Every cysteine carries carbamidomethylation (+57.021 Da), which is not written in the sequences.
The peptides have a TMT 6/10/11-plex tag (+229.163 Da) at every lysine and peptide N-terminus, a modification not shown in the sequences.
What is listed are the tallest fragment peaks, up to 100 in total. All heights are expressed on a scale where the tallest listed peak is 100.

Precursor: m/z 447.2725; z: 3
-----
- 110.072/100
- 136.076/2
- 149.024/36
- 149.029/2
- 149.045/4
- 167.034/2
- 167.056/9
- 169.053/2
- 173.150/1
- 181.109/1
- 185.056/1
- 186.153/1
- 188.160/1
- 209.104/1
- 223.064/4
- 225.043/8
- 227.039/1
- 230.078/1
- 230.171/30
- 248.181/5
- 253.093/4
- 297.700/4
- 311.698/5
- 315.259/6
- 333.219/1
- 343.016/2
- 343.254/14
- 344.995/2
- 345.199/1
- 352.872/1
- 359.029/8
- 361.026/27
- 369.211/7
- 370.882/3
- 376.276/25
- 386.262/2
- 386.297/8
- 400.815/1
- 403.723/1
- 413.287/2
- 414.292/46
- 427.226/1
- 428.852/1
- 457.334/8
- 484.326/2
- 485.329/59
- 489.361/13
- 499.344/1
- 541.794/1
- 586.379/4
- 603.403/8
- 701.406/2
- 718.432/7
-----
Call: LAAHDNLK (confidence 0.99)
PTMs: only the fixed ones; Formula: C54[13C]8H104N14[15N]2O16; Calculated mass: 1338.8025 Da; Organism: Danio rerio; Measured neutral mass: 1338.796 Da
Peak assignments: imm(H) = 110.072, b3 = 485.329, b2 = 414.292, intact tag = 230.171, y1 = 376.276, b1 = 343.254, y2 = 489.361, a2 = 386.297, a3 = 457.334, y3 = 603.403, b5++ = 369.211, y4 = 718.432, a1 = 315.259, b4++ = 311.698, internal HD = 253.093, y3-NH3 = 586.379, y4-NH3 = 701.406, internal AH = 209.104, internal DN = 230.078, internal AH-CO = 181.109

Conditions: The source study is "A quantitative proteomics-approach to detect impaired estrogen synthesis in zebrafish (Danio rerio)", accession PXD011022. The sample analysed here came from Danio rerio. Recorded for this sample: material: liver; time: 21 days exposure. Digestion: trypsin. The spectra were recorded on Q Exactive.